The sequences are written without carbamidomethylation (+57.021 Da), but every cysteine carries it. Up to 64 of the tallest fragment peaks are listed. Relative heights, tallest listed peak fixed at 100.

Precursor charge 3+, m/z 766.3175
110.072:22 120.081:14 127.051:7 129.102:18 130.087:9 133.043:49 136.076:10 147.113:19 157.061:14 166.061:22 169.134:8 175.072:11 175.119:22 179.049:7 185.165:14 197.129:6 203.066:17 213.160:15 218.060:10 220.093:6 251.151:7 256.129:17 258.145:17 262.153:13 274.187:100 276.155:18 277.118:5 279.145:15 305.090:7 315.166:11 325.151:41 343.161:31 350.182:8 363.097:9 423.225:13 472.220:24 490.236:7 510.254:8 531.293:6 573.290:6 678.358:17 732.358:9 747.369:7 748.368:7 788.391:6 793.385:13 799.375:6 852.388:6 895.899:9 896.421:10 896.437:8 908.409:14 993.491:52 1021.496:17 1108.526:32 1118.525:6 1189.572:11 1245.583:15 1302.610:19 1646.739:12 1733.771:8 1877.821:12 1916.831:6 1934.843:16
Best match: SDCGSGSGSAEGHSLDDFAADVR - secure
Formula: C90H137N29O40S | Calculated mass: 2295.9298 Da | Bond coverage: 16 of 22 | Stretches of unproven order: S1-D2, G8-E11, A19-D21
What each peak is:
y1: 175.119
y2: 274.187
y5: 531.293
y6: 678.358
y7: 793.385
y8: 908.409
y9: 1021.496
y10: 1108.526
y11: 1245.583
y12: 1302.610
y16: 1646.739
y17: 1733.771
y18^2+: 895.899
y19: 1877.821
y20: 1934.843
b2: 203.066
b3: 363.097
y20-H2O: 1916.831
a2: 175.072
CGS internal: 305.090
immonium H: 110.072
immonium F: 120.081
immonium C(cam): 133.043

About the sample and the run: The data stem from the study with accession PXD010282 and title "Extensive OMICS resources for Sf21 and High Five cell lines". Species listed for the study: Spodoptera frugiperda and Trichoplusia ni. Proteins were cut into peptides with trypsin. Where isotope peaks gave a fragment's charge, it was converted to its singly charged m/z.